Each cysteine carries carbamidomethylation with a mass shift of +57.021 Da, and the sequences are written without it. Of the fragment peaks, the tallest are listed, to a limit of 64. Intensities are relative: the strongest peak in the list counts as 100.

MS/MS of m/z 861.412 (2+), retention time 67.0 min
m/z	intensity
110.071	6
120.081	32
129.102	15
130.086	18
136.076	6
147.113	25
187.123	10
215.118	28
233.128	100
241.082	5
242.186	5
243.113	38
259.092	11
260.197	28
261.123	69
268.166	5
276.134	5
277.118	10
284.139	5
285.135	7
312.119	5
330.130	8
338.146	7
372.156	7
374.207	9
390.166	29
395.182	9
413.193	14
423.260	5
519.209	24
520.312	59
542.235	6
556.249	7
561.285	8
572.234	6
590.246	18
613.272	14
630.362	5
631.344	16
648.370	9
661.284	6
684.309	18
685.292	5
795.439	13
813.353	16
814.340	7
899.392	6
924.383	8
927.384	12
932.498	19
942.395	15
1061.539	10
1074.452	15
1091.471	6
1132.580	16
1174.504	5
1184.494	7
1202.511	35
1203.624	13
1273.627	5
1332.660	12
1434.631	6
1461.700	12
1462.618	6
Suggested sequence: [Acetyl]-AFEEAAEHFQPYIK (almost certain)
Mods: acetylation on the N-terminus; Theoretical neutral mass: 1720.8097 Da; Cleavages seen: 12 of 13; From protein: Calsequestrin-2 (CASQ2, O14958); Residues: 181-194; Measured neutral mass: 1720.809 Da; Order not fixed by the main ion series: A1-F2
Peak identities:
imm(H)	110.071
imm(F)	120.081
y1-H2O	129.102
y1-NH3	130.086
imm(Y)	136.076
y1	147.113
a2	233.128
internal-EE-H2O	241.082
y2-H2O	242.186
b2-H2O	243.113
internal-EE	259.092
y2	260.197
b2	261.123
internal-FQ	276.134
internal-FE	277.118
internal-HF	285.135
internal-EEA-H2O	312.119
internal-EEA	330.130
internal-AEH	338.146
b3-H2O	372.156
internal-PYI	374.207
b3	390.166
internal-HFQ	413.193
y3	423.260
b4	519.209
y4	520.312
internal-EHFQ	542.235
b5-H2O	572.234
b5	590.246
y5-NH3	631.344
y5	648.370
b6	661.284
y6	795.439
a8	899.392
b8	927.384
y7	932.498
y8	1061.539
b9	1074.452
y9	1132.580
b10-H2O	1184.494
b10	1202.511
y10	1203.624
y11	1332.660
a12	1434.631
y12	1461.700
b12	1462.618

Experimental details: The sample comes from Homo sapiens. Experimental condition: clinical group: histologically normal; time: adult; material: heart; extract: SDS-PAGE gel protein fractionation; method: gel fractionation, LTQ Orbitrap Elite; fraction: 13. Proteolysis was carried out with trypsin. Peptides were fragmented with HCD.